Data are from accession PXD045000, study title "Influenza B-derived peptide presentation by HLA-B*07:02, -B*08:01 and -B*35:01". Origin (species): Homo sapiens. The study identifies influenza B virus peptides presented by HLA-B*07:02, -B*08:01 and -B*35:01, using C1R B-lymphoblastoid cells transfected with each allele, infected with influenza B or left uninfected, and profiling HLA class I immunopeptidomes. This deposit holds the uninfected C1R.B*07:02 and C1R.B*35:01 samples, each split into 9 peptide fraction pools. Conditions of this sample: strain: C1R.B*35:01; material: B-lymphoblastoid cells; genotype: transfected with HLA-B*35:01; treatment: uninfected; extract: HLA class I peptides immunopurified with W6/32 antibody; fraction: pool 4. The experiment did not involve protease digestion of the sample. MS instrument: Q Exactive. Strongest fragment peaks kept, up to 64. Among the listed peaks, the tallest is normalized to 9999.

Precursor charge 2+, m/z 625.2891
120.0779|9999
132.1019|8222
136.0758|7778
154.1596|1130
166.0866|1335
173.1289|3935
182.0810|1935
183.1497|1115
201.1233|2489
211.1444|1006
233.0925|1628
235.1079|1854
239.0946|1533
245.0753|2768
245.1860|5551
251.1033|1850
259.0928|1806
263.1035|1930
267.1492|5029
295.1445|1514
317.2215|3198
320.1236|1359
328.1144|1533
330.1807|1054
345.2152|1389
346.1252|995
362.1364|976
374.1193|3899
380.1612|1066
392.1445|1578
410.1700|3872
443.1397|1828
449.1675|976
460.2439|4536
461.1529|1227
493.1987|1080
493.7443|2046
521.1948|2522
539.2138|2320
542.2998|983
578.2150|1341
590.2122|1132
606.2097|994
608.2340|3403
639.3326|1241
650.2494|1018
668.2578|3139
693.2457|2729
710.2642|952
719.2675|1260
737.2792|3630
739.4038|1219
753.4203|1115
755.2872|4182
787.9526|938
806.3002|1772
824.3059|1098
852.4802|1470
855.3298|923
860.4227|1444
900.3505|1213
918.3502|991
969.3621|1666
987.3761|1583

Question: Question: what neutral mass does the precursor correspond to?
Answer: The calculation (m/z − 1.00728) × 2 returns 1248.564 Da.

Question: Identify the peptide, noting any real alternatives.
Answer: FFDEESYSLL
Reliability: 99%
Lower-ranked matches: -

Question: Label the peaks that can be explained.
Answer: 132.10 -> y1, 245.19 -> y2, 295.14 -> b2, 410.17 -> b3, 539.21 -> b4, 668.26 -> b5, 755.29 -> b6, 918.35 -> b7, 650.25 -> b5-18, 737.28 -> b6-18, 987.38 -> b8-18, 267.15 -> a2, 173.13 -> int. SL-28, 201.12 -> int. SL, 233.09 -> int. SY-18, 235.11 -> int. FD-28, 245.08 -> int. DE, 251.10 -> int. SY, 259.09 -> int. EE, 263.10 -> int. FD, 328.11 -> int. EES-18, 346.13 -> int. EES, 374.12 -> int. DEE, 392.14 -> int. FDE, 461.15 -> int. DEES, 136.08 -> immonium Y

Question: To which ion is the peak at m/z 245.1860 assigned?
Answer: m/z: 245.1860 | Ion: y2 | Description: the last 2 residues (LL), charge 1+

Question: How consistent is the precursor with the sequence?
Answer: Error in ppm: +6.9 (calculated m/z 625.2848).

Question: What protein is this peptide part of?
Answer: Translocon-associated protein subunit delta (SSR4, P51571), residues 106 to 115.